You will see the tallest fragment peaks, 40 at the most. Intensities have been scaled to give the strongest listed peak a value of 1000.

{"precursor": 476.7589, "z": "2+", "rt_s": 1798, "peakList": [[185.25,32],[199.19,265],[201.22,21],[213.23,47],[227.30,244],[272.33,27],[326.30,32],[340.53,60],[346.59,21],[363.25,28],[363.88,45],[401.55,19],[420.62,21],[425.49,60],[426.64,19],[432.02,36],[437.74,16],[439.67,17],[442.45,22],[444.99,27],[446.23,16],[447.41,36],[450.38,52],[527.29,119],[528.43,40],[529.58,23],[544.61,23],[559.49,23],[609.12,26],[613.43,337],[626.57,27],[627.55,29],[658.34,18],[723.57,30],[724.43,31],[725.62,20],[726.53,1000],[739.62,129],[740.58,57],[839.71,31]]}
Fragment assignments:
199.19: a2
227.30: b2
340.53: b3
363.88: y5++
425.49: y3
426.64: y3 isotope
528.43: b4
613.43: y4
726.53: y5
839.71: y6
Plausible peptides:
- LLLM[+57.0215]SYR, probability 90%
Mods: carbamidomethylation on M4 | Theoretical neutral mass: 951.5212 Da | Error: -18.8 ppm | Backbone bonds with an ion: 4 of 6 | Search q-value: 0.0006 | Measured neutral mass: 951.503 Da | Order not fixed by the main ion series: S5-R7

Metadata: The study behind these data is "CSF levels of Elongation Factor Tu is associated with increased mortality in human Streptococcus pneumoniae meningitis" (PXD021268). Organism of origin: Homo sapiens. Experimental condition: material: cerebrospinal fluid; clinical group: pneumococcal meningitis; time: hospital admission, before antibiotics. Digestion was done with trypsin. The fragmentation method was CID, and the measurements were made on LTQ Orbitrap. Fragment masses are of low resolution, good to about 0.5 m/z.